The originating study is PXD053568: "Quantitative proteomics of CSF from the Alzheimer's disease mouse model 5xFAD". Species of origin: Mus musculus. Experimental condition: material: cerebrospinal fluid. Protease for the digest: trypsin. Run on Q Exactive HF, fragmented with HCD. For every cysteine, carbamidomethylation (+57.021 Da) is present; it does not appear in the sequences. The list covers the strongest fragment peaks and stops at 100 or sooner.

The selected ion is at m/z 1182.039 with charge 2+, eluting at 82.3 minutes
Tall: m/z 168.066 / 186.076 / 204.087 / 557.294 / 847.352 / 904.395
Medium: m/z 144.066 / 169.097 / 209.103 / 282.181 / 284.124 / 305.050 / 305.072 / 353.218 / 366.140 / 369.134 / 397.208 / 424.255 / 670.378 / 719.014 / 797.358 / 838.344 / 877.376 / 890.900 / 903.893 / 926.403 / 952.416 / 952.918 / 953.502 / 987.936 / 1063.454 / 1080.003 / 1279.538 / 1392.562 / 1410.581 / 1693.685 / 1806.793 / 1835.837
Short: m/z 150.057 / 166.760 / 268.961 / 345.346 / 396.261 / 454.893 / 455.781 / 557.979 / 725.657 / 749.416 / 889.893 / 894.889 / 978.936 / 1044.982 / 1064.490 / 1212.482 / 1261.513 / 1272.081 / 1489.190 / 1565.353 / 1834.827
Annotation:
m/z 904.40: b16^2 isotope
m/z 847.35: b15^2
m/z 557.29: y6
m/z 1410.58: b12
m/z 282.18: LPA internal
m/z 1806.79: b16
m/z 903.89: b16^2
m/z 353.22: PAIA internal
m/z 1693.69: b15
m/z 987.94: b18^2
m/z 209.10: b2
m/z 284.12: PAD internal
m/z 424.26: PAIAA internal
m/z 952.92: b17^2 isotope
m/z 369.13: b3
m/z 1392.56: b12-H2O
m/z 397.21: PADL internal
m/z 1279.54: b11
m/z 952.42: b17^2
m/z 1063.45: b9
m/z 797.36: b7
m/z 838.34: b15-H2O^2
m/z 926.40: b8
m/z 1080.00: b20^2
m/z 953.50: y10
m/z 670.38: y7
m/z 978.94: b18-H2O^2
m/z 1261.51: b11-H2O
m/z 894.89: b16-H2O^2
Peptide candidates:
1. AHCLSEVEHDTMPADLPAIAAD - 99%
PTMs: only the fixed ones
Chemical formula: C99H155N27O36S2
Theoretical neutral mass: 2362.0569 Da
Bonds covered: 12 of 21
Source protein: Albumin (Alb, P07724)
Protein positions: 311-332
Observed mass: 2362.063 Da
Specificity: one end was not made by the enzyme
Order not shown by the fragments: A1-H2, L4-V7, D10-T11, P13-D15, I19-A20, A21-D22